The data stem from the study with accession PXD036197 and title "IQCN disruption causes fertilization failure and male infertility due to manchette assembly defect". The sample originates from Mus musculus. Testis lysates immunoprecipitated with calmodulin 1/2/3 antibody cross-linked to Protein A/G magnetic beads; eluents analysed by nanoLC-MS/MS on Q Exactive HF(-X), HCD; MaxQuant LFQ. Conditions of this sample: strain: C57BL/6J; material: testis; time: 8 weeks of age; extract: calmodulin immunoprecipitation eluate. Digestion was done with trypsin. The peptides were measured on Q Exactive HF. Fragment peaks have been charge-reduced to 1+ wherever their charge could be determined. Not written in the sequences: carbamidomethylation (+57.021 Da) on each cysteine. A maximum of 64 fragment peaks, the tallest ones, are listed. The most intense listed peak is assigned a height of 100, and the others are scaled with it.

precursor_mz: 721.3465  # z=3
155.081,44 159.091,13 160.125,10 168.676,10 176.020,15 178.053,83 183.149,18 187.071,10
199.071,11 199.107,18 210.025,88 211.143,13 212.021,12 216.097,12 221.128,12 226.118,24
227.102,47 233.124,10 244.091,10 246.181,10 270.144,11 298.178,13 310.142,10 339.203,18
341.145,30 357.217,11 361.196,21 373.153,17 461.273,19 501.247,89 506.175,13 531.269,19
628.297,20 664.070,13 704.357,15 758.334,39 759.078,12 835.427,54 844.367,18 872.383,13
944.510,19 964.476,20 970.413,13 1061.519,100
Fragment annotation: 226.118 = PGA internal, 246.181 = y2, 339.203 = PGAL internal, 341.145 = PEN internal, 357.217 = y3-NH3, 361.196 = y6^2+, 461.273 = y4, 531.269 = y9^2+, 704.357 = y6-NH3, 835.427 = y7, 964.476 = y8, 970.413 = b11-H2O, 1061.519 = y9
Sequence: GSPGALSSDSELPENPYSQVK
ID confidence: 0.90
Other contenders: -
Modified residues: none | Chemical formula: C92H144N24O36 | Mass error: +0.1 ppm | Explained intensity: 33% | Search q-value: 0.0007 | Source protein: Cingulin (Cgn, P59242) | Position in protein: 83-103 | Stretches of unproven order: G1-L12, P16-Y17, S18-Q19, V20-K21